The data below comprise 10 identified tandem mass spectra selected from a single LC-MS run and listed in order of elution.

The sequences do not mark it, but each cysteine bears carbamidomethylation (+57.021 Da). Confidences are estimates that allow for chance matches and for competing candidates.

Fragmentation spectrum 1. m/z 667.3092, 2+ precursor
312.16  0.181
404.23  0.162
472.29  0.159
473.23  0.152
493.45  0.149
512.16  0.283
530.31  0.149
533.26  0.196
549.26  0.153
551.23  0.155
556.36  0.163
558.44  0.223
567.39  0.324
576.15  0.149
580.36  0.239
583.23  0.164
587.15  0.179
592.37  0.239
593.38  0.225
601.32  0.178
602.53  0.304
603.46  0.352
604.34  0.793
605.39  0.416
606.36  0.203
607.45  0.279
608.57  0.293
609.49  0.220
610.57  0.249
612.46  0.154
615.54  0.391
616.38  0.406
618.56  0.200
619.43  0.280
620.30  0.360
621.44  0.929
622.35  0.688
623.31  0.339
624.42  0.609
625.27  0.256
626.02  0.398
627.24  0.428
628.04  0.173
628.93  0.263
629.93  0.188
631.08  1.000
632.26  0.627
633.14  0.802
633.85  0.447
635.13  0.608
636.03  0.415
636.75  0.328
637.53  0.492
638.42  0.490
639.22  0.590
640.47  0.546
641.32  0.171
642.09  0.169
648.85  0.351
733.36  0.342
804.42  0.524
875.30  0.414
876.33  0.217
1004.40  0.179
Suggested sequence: EAEEAAEAEKEK (secure, 99%)
Fragment matches:
y5+: 604.34
y7+: 804.42
y5+ M+1: 605.39
y8+: 875.30
y6+: 733.36
y10++: 567.39
b5-H2O+: 512.16
y8+ M+1: 876.33
y4+: 533.26
b3-H2O+: 312.16
y9+: 1004.40
b6+: 601.32
b6-H2O+: 583.23
y3+: 404.23
b5+: 530.31

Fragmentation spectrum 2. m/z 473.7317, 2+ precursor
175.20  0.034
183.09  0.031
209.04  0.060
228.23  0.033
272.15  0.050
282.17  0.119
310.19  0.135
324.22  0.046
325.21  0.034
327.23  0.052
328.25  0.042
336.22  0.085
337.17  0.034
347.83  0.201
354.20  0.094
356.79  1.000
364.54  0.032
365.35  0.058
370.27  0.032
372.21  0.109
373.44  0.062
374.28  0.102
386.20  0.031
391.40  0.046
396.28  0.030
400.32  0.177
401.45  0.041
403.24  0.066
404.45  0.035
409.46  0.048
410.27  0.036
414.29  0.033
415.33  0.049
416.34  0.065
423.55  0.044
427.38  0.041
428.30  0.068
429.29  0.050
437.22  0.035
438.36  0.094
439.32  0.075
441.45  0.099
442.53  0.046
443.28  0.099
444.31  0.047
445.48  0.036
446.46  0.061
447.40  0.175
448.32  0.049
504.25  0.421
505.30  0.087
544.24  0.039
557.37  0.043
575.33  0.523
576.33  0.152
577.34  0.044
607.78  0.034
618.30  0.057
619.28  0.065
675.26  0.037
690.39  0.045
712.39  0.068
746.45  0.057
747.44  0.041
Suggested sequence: FSHATMPR (secure, 99%)
Fragment matches:
y6++: 356.79
y5+: 575.33
y4+: 504.25
y6-H2O++: 347.83
y7++: 400.32
y5+ M+1: 576.33
b3+: 372.21
b4+: 443.28
b3-H2O+: 354.20
y4+ M+1: 505.30
y6+: 712.39
y3+: 403.24
y2+: 272.15
y5-H2O+: 557.37
b5+: 544.24
b6+: 675.26
y1+: 175.20
y3-NH3+: 386.20

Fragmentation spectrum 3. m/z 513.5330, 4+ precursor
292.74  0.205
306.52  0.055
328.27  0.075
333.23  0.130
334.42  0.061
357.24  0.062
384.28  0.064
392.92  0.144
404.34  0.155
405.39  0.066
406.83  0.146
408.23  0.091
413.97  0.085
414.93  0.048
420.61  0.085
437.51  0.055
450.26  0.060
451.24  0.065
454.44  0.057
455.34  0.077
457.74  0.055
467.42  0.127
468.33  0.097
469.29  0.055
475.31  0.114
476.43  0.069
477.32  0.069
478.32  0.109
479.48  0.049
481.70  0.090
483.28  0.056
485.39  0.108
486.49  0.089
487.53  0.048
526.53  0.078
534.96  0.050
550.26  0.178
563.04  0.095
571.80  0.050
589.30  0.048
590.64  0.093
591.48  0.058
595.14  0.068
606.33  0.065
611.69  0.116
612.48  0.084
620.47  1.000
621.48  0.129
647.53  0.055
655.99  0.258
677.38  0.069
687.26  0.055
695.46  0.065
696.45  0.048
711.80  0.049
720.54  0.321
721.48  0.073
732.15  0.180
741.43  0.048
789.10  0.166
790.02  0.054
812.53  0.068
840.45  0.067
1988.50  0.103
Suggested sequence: RKDLVEAPARPASANAAASR (secure, 99%)
Fragment matches:
y13++: 620.47
y15++: 720.54
y14++: 655.99
b14++: 732.15
b16+++: 550.26
b15++: 789.10
y4+: 404.34
b7++: 406.83
y3+: 333.23
y13-H2O++ or y13-NH3++: 611.69
y5+: 475.31
a4+: 485.39
y12-H2O++: 563.04
y13+++: 413.97
b8++: 455.34
b7+: 812.53
y12++: 571.80
b6+: 741.43
y6+: 589.30

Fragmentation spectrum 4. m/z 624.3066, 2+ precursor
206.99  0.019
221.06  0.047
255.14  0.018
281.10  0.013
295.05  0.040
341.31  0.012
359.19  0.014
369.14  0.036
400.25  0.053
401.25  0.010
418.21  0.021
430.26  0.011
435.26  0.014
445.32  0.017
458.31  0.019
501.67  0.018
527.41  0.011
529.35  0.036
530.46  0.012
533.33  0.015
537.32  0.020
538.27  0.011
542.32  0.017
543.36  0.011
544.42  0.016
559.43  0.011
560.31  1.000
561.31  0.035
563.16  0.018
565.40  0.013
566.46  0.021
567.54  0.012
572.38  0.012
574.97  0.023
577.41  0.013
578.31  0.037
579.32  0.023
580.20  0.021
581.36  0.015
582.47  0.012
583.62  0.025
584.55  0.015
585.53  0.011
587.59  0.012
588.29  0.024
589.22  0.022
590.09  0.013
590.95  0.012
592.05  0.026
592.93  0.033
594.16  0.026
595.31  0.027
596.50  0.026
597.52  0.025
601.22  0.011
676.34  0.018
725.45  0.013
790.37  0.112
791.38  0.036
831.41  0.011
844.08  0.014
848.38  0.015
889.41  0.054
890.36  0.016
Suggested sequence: SSALVNM(+15.99)EPAGR (probable, 90%)
Fragment matches:
y7+: 790.37
y8+: 889.41
y4+: 400.25
y5+: 529.35
y7+ M+1: 791.38
y8+ M+1: 890.36
y5+ M+1: 530.46
y4+ M+1: 401.25

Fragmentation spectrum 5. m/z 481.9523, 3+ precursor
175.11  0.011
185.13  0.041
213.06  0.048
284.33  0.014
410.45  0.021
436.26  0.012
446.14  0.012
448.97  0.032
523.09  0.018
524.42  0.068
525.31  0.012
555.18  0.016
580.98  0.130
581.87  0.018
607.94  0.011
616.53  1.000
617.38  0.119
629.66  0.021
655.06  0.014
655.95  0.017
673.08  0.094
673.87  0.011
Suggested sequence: VLALNNPPPRPQK (probable, 90%)
Fragment matches:
y11++: 616.53
y10++: 580.98
y12++: 673.08
y9++: 524.42
b2+: 213.06
a2+: 185.13
y12+++: 448.97

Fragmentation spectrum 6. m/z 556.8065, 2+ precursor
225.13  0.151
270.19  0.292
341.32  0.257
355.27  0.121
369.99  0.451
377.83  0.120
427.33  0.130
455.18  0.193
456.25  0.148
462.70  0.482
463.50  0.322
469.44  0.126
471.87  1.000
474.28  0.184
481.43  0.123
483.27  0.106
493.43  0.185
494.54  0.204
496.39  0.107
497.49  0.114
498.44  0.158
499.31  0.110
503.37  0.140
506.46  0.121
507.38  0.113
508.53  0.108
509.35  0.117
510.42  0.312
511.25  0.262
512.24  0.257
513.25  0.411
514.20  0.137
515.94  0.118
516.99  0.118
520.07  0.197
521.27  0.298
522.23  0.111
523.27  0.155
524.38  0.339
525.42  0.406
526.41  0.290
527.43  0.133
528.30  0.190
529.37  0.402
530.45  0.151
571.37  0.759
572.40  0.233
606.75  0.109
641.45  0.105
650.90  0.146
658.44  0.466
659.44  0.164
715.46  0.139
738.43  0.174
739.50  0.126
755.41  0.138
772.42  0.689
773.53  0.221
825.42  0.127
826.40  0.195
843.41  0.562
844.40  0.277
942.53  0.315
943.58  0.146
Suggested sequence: AVVANSPALDR (secure, 99%)
Fragment matches:
y9++: 471.87
y5+: 571.37
y7+: 772.42
y8+: 843.41
y6+: 658.44
y9+: 942.53
b3+: 270.19
y8+ M+1: 844.40
b4+: 341.32
y5+ M+1: 572.40
y7+ M+1: 773.53
y8-NH3+: 826.40
y4+: 474.28
y6+ M+1: 659.44
y9+ M+1: 943.58
y7-NH3+: 755.41
y8-H2O+: 825.42

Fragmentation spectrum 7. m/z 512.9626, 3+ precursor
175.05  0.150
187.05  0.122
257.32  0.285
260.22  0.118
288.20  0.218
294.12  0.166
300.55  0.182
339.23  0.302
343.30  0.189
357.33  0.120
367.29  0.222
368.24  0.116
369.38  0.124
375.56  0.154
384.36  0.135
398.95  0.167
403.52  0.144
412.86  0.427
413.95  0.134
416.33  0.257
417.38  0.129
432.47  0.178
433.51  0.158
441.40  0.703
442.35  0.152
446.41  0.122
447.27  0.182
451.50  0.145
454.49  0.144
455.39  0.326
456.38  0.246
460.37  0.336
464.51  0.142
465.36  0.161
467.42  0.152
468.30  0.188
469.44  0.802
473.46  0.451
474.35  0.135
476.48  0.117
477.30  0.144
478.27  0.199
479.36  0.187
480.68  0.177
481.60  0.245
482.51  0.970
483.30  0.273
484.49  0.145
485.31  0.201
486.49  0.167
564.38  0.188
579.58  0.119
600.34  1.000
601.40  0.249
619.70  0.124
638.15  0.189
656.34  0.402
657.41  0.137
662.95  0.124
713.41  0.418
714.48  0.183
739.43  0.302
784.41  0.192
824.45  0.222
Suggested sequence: PTKELSPALSPLQR (secure, 99%)
Fragment matches:
y5+: 600.34
b9++: 469.44
y8++: 441.40
b8++: 412.86
y6+: 713.41
b6+: 656.34
b9-H2O++: 460.37
y4++: 257.32
y3+: 416.33
y5+ M+1: 601.40
b8+: 824.45
y7+: 784.41
y6+ M+1: 714.48
y1+: 175.05
b6+ M+1: 657.41
y6++: 357.33

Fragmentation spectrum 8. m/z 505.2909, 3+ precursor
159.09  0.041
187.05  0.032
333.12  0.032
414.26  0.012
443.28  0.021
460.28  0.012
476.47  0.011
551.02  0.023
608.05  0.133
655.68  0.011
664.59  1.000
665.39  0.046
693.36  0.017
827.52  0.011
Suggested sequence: SVLNLVEGNKLEAK (probable, 90%)
Fragment matches:
y12++: 664.59
y11++: 608.05
a2+: 159.09
b2+: 187.05
y10++: 551.02
y4+: 460.28
b4+: 414.26

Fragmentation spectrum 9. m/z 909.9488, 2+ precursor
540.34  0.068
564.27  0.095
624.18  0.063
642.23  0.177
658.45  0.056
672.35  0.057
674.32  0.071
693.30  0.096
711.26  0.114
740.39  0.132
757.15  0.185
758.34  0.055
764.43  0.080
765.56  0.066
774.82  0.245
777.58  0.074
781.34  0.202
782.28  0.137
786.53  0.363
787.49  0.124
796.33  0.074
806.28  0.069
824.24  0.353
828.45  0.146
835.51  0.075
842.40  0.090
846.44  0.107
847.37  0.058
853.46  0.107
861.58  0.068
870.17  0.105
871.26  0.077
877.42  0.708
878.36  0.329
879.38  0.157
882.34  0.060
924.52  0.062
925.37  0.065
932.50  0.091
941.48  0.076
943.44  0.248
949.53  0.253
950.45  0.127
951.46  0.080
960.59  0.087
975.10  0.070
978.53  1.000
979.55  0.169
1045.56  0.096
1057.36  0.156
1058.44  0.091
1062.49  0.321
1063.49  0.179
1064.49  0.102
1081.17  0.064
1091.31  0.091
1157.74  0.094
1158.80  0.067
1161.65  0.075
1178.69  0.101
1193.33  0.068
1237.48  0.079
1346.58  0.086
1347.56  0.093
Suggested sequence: DNLDEAVLANSIMNTAK (probable, 90%)
Fragment matches:
y15-H2O++: 786.53
y8+: 878.36
y10+: 1062.49
y9+: 949.53
b7+: 757.15
y10+ M+1: 1063.49
y8+ M+1: 879.38
b7-NH3+: 740.39
y9+ M+1: 950.45
b8-NH3+: 853.46
b8+: 870.17
y10-NH3+: 1045.56
y5+: 564.27
y7+: 764.43
b12-H2O+: 1237.48
b9+: 941.48
y11+: 1161.65
b9-NH3+: 924.52
b7+ M+1: 758.34

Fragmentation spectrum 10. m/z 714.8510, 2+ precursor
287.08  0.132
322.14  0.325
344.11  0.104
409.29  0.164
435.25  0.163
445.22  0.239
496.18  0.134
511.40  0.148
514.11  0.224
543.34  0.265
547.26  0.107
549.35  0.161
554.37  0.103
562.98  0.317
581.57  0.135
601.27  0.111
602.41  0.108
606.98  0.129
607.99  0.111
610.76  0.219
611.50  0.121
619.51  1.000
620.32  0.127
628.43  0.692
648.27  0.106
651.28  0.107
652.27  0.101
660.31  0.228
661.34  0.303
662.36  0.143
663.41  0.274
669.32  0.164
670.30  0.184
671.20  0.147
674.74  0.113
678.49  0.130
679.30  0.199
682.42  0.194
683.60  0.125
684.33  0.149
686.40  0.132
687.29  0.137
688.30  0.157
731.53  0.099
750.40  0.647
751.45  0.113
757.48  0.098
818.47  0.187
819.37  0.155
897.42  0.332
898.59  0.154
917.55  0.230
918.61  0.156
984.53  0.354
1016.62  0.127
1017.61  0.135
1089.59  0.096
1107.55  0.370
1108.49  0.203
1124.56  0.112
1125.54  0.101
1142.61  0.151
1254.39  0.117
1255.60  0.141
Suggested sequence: (+42.01)-MLGTSFSNNIFR (secure, 99%)
Fragment matches:
y11-H2O++: 619.51
y11++: 628.43
y6+: 750.40
b10+: 1107.55
y8+: 984.53
y7+: 897.42
y2+: 322.14
y10-H2O++: 562.98
b6-H2O+: 661.34
y5+: 663.41
y9++: 543.34
b4+: 445.22
b10+ M+1: 1108.49
b6+: 679.30
y3+: 435.25
y4+: 549.35
y7+ M+1: 898.59
y10+: 1142.61
b6-H2O+ M+1: 662.36
y11+: 1255.60
b2+: 287.08
y6+ M+1: 751.45
y10-H2O+: 1124.56
a6+: 651.28
b3+: 344.11
b10-H2O+: 1089.59

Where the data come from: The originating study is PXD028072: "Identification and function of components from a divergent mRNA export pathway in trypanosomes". The sample originates from Trypanosoma cruzi Dm28c. Conditions of this sample: strain: Dm28c; genotype: wild type. Protein cleavage by trypsin. Data acquired on LTQ Orbitrap XL ETD. Fragment m/z values are accurate only to about 0.5.